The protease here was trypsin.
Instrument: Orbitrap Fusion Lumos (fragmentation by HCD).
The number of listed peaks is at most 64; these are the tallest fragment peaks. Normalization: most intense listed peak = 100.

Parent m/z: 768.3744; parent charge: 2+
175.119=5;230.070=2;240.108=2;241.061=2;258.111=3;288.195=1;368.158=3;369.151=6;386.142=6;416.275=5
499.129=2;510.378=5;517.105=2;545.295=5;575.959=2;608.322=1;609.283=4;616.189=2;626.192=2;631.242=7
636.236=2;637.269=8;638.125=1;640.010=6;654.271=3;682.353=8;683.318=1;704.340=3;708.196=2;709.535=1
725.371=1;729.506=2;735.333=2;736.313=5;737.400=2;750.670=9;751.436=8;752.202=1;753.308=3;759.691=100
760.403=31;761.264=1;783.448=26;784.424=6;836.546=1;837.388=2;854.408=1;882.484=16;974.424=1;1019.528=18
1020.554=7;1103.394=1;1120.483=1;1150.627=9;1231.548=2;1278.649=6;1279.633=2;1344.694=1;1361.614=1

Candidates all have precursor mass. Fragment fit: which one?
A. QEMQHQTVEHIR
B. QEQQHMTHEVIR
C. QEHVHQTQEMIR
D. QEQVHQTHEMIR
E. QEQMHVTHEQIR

Pick E, QEQMHVTHEQIR. Matched fragment ions of the b and y series: 9 for A, 6 for B, 6 for C, 6 for D and 15 for E.

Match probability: 99%
Fragment annotation:
175.119: y_1
258.111: b_2
288.195: y_2
368.158: b_3-H2O
369.151: b_3-NH3
416.275: y_3
545.295: y_4
636.236: b_5-H2O
654.271: b_5
682.353: y_5
704.340: y_11^2
735.333: b_6-H2O
736.313: b_6-NH3
753.308: b_6
837.388: b_7-NH3
854.408: b_7
882.484: y_7
974.424: b_8-NH3
1019.528: y_8
1120.483: b_9
1231.548: b_10-NH3
1278.649: y_10
1279.633: y_10+i
1361.614: b_11